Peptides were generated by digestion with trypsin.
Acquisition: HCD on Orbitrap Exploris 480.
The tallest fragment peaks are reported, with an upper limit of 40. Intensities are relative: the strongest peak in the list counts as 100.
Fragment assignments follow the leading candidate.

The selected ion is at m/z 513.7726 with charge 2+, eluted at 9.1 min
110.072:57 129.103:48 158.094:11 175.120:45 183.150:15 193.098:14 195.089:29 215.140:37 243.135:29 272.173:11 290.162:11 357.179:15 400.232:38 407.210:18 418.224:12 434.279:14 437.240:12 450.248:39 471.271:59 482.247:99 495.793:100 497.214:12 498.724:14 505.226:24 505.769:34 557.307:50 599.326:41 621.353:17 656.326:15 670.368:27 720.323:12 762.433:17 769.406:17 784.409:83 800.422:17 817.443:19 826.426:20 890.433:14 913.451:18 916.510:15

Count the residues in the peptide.
Residue count: 10.

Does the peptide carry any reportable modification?
No, nothing to report.

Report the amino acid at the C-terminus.
R, arginine.

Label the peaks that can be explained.
y1-NH3: 158.094
y1: 175.120
a2: 215.140
b2: 243.135
y2: 272.173
b3: 357.179
y4: 400.232
y5: 471.271
y6: 599.326
y7: 670.368
y8: 784.409
y9: 913.451

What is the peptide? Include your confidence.
LENAQAGAPR
Confidence in the match: 99%

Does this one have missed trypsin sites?
No site was missed.

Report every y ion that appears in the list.
y1, y2, y4, y5, y6, y7, y8 and y9.

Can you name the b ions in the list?
b2 and b3.

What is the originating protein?
Alpha-amylase/alpha-mannosidase (C3Y92_19115, A0A4P6HQ37, Solidesulfovibrio carbinolicus), residues 529 to 538.